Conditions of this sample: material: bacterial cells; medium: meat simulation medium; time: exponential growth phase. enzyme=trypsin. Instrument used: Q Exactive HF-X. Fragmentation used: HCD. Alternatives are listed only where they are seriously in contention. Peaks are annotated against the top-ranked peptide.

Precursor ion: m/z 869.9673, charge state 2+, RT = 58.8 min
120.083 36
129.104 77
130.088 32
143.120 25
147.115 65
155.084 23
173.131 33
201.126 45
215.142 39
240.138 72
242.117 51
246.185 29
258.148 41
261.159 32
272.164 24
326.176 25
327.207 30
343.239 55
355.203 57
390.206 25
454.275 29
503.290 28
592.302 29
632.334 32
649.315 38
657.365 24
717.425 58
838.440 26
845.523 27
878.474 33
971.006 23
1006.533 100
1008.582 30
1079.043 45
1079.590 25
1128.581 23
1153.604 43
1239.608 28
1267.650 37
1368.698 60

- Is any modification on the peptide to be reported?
  No modifications to list.

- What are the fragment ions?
  1006.533 = y10; 129.104 = y1-18; 240.138 = b3-18; 147.115 = y1; 1368.698 = y13; 201.126 = b2; 1153.604 = y11; 258.148 = b3; 215.142 = int IT; 1267.650 = y12; 120.083 = imm. F; 173.131 = a2; 878.474 = y8; 130.088 = y1-17; 261.159 = y3; 632.334 = y6; 454.275 = b5-18; 503.290 = y5; 390.206 = y4; 272.164 = int TGI

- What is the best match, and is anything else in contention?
  VTGITNFGAFVELEGGK
Estimated probability: 99%

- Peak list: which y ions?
  y1, y3, y4, y5, y6, y8, y10, y11, y12 and y13.